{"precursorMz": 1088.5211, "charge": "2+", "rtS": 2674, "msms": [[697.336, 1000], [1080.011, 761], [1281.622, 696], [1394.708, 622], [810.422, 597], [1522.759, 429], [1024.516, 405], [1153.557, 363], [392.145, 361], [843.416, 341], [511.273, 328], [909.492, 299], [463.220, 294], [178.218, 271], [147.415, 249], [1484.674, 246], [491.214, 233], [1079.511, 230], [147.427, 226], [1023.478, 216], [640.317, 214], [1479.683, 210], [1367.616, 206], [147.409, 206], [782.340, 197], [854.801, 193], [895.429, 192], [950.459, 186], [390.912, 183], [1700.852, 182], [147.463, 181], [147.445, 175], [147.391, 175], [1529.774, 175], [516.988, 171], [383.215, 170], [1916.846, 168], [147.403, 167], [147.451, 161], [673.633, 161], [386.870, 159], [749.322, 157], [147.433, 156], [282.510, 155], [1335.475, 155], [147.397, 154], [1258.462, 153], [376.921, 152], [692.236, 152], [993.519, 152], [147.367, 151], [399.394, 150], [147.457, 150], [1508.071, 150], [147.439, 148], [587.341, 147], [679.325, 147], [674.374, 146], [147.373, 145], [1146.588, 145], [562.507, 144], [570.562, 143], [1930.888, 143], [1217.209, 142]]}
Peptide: FEDVYQLQEDVLGEGAHAR
Confidence in the match: very strong, 99%
Formula: C95H142N26O33
Precursor mass error: +2.0 ppm
Intensity explained: 55%
Measured neutral mass: 2175.028 Da
Stretches of unproven order: F1-E2, G15-A16, A18-R19
Marked peaks:
ion	m/z
y3	383.215
b3	392.145
a4	463.220
b4	491.214
y5	511.273
y6	640.317
y7-18	679.325
y7	697.336
b6	782.340
y8	810.422
y15^2	843.416
b7	895.429
y9	909.492
y17^2	950.459
b8	1023.478
y10	1024.516
prec-18^2	1079.511
prec-17^2	1080.011
y11	1153.557
y12	1281.622
y13	1394.708
y14	1522.759
b17	1930.888

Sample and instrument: Sample details: run type: standard. MS/MS fragmentation: HCD. Sample: chemically synthesised peptides.